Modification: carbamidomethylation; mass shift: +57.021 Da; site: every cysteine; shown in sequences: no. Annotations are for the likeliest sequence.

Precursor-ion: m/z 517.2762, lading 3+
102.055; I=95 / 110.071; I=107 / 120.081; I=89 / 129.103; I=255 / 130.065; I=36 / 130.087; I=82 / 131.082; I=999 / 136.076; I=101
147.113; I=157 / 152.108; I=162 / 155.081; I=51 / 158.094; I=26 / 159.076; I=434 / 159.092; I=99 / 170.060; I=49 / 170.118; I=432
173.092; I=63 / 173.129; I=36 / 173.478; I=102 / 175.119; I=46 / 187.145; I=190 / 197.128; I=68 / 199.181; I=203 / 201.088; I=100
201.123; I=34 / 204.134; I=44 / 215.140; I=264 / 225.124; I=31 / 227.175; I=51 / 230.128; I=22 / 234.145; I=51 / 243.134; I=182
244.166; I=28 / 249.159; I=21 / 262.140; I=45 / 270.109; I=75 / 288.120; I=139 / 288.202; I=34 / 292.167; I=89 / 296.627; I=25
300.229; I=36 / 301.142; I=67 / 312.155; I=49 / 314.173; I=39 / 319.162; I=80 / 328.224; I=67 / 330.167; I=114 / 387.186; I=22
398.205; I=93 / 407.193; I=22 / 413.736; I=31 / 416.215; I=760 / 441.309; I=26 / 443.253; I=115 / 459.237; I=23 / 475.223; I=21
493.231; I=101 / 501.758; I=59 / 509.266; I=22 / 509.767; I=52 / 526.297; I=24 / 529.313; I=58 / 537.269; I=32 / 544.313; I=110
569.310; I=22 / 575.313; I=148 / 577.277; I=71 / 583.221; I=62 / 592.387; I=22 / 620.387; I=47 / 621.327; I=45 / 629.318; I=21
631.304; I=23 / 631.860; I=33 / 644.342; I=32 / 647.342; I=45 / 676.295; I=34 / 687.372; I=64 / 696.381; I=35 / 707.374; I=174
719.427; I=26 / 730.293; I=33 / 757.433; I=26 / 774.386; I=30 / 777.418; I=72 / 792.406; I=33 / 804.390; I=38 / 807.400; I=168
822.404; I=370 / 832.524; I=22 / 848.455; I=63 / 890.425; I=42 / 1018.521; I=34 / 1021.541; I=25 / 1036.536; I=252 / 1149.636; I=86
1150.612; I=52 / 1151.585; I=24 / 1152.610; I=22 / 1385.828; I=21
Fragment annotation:
m/z 147.11: y1
m/z 262.14: y2
m/z 319.16: y3
m/z 416.22: y4
m/z 544.31: y5
m/z 707.37: y6
m/z 822.40: y7
m/z 1036.54: y8
m/z 575.31: y9^2
m/z 631.86: y10^2
m/z 696.38: y11^2
m/z 159.08: b2
m/z 288.12: b3
m/z 129.10: y1-H2O
m/z 130.09: y1-NH3
m/z 398.21: y4-H2O
m/z 526.30: y5-H2O
m/z 804.39: y7-H2O
m/z 1018.52: y8-H2O
m/z 509.77: y8-H2O^2
m/z 687.37: y11-H2O^2
m/z 270.11: b3-H2O
m/z 131.08: a2
m/z 155.08: internal PG
m/z 173.09: internal AE-CO
m/z 199.18: internal LL-CO
m/z 201.09: internal AE
m/z 215.14: internal EL-CO
m/z 225.12: internal EL-H2O
m/z 227.18: internal LL
m/z 243.13: internal EL
m/z 292.17: internal YK
m/z 300.23: internal LK[hydroxyisobutyryl]-CO
m/z 314.17: internal AEL
m/z 328.22: internal LK[hydroxyisobutyryl]
m/z 330.17: internal K[hydroxyisobutyryl]D
m/z 407.19: internal DYK
m/z 441.31: internal LLK[hydroxyisobutyryl]
m/z 443.25: internal LK[hydroxyisobutyryl]D
m/z 493.23: internal K[hydroxyisobutyryl]DY
m/z 621.33: internal K[hydroxyisobutyryl]DYK
m/z 102.06: E immonium
m/z 136.08: Y immonium
Peptide call: SAELLK[hydroxyisobutyryl]DYKPGDK 90%
Precursor mass error: +2.1 ppm | Bond coverage: 11 of 12 | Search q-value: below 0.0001 | Residues the ladder does not order: S1-A2

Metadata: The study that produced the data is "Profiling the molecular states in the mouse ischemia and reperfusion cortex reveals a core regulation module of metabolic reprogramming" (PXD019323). Origin (species): Mus musculus. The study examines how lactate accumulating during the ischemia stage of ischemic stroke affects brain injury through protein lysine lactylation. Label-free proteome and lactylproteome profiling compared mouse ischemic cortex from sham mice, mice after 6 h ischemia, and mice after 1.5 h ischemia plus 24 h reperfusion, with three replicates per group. Peptides were generated by digestion with trypsin. Fragmentation: HCD; instrument: Q Exactive Plus.